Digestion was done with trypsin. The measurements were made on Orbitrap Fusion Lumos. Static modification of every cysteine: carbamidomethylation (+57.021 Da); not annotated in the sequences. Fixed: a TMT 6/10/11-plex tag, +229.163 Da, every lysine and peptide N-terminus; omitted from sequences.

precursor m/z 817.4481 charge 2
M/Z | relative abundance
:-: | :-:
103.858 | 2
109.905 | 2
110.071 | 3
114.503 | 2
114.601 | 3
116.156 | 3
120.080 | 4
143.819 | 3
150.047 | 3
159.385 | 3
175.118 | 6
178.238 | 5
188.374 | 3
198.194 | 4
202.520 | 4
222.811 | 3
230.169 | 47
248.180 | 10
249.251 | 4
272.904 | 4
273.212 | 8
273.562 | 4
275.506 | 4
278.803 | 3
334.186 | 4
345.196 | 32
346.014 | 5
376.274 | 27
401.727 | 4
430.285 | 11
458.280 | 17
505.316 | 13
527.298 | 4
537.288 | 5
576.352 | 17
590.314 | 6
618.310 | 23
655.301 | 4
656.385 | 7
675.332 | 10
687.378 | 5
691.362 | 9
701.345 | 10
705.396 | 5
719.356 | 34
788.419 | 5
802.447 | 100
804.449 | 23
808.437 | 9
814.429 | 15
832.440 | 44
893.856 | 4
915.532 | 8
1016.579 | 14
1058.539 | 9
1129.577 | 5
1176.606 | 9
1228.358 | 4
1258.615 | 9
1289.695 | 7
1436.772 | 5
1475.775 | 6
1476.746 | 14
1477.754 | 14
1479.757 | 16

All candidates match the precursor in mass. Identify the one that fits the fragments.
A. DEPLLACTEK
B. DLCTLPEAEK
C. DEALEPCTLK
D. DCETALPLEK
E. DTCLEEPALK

Candidate B, DLCTLPEAEK.

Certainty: secure
Explained peaks: 230.17: intact tag | 345.20: b1+ | 376.27: y1+ | 401.73: y5++ | 430.29: a2+ | 458.28: b2+ | 505.32: y2+ | 576.35: y3+ | 590.31: a3+ | 618.31: b3+ | 687.38: y4-H2O+ | 691.36: a4+ | 701.35: b4-H2O+ | 705.40: y4+ | 719.36: b4+ | 802.45: y5+ | 804.45: a5+ | 808.44: p-H2O++ | 814.43: b5-H2O+ | 832.44: b5+ | 915.53: y6+ | 1016.58: y7+ | 1058.54: b7+ | 1129.58: b8+ | 1176.61: y8+ | 1258.62: b9+ | 1289.70: y9+